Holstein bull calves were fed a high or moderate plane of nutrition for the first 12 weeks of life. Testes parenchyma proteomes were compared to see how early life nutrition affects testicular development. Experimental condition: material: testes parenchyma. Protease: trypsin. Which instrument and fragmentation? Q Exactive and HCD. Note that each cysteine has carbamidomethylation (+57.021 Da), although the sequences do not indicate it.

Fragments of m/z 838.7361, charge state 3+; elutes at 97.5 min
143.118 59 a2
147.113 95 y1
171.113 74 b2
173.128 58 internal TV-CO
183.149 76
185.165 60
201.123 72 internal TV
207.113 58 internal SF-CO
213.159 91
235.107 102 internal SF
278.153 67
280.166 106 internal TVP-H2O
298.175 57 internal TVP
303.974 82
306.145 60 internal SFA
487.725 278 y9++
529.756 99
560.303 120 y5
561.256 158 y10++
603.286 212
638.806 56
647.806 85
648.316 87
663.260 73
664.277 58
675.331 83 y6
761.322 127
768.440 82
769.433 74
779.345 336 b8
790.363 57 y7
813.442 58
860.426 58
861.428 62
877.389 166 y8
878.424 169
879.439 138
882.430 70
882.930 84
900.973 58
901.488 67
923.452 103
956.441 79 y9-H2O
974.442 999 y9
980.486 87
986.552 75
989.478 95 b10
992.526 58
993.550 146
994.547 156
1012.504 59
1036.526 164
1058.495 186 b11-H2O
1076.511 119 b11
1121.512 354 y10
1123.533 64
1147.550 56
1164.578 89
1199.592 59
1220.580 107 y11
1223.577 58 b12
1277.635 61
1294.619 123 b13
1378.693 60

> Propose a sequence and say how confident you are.
#1 GLGM(+15.99)GM(+15.99)TVPISFAVFPSDDGDLQK (prob. 0.99)